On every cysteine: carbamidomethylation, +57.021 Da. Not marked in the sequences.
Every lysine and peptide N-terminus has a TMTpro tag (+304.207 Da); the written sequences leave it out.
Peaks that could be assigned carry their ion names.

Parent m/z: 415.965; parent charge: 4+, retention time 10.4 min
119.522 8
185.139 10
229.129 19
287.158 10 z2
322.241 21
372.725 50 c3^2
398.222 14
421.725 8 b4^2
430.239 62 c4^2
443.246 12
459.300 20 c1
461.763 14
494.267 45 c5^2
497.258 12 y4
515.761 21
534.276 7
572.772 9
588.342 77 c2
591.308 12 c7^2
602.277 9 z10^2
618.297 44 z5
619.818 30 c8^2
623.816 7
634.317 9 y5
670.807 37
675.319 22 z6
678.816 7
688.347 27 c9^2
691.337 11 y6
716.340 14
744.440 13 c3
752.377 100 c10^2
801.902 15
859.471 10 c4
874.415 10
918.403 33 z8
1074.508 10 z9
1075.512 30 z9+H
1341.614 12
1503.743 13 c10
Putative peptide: HERDQGHGHQR
Assignment confidence: high, 99%
Modified residues: only the fixed ones | Elemental formula: C61[13C]7H106N26[15N]2O21 | Calculated mass: 1659.8263 Da | Cleavages seen: 10 of 10 | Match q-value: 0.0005 | Protein match: Kininogen-1 (KNG1, P01042) | Species: Homo sapiens | Measured neutral mass: 1659.831 Da | Residues whose order the peaks leave open: none

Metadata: This one is from Homo sapiens. Sample details: material: aortic valve leaflet; extract: guanidine HCl extract, glycopeptide enriched (HILIC-Z); multiplexed groups: control valve, noncalcified and calcified regions of diseased valve, pooled reference. Enzymatic digestion was performed using trypsin. Which instrument and fragmentation? Orbitrap Ascend and EThcD.